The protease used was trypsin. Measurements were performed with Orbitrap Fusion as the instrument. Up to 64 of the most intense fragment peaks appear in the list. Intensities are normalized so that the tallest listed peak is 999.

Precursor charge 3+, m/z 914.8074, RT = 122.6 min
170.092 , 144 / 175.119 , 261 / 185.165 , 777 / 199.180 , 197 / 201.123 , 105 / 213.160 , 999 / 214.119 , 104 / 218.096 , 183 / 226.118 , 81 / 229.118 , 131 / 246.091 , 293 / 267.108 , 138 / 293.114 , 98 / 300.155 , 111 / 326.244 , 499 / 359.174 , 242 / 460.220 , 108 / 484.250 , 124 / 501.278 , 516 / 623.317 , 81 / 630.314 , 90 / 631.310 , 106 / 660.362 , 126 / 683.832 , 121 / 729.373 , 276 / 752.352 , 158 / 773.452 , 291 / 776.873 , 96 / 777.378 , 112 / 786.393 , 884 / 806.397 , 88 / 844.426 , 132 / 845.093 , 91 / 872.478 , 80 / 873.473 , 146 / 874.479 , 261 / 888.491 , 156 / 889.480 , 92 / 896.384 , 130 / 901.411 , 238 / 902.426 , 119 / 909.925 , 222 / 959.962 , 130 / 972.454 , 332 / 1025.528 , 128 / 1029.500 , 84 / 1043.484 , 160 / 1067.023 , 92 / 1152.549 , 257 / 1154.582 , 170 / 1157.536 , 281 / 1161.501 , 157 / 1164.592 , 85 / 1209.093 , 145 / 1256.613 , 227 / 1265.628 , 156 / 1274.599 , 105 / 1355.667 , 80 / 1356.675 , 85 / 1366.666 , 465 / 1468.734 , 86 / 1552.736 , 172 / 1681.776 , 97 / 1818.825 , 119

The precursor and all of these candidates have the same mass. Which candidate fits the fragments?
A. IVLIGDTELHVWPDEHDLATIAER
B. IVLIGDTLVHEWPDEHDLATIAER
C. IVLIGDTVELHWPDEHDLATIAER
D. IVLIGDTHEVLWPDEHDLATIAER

B.

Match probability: 0.99
Annotated peaks:
y1: 175.119
a2: 185.165
DL-CO internal: 201.123
b2: 213.160
DL internal: 229.118
HE internal: 267.108
DLA internal: 300.155
b3: 326.244
y6: 660.362
y12²⁺: 683.832
y7: 773.452
y13²⁺: 776.873
y13²⁺ isotope: 777.378
y21³⁺: 806.397
y8: 888.491
y15-NH3²⁺: 901.411
y15²⁺: 909.925
y9: 1025.528
y20²⁺: 1152.549
y10: 1154.582
y21²⁺: 1209.093
y22-H2O²⁺: 1256.613
y22²⁺: 1265.628
y12: 1366.666
y13: 1552.736
y14: 1681.776
y15: 1818.825
Another precursor seems to contribute: NMITGAAQMDGAILVVNAADGPMPQTR, 3+, precursor 914.78. Ions: b2 246.091, b3 359.174, b4 460.220, y4 501.278, y6 729.373, y7 786.393, y9 972.454, y11 1157.536, b12 1161.501, y13 1355.667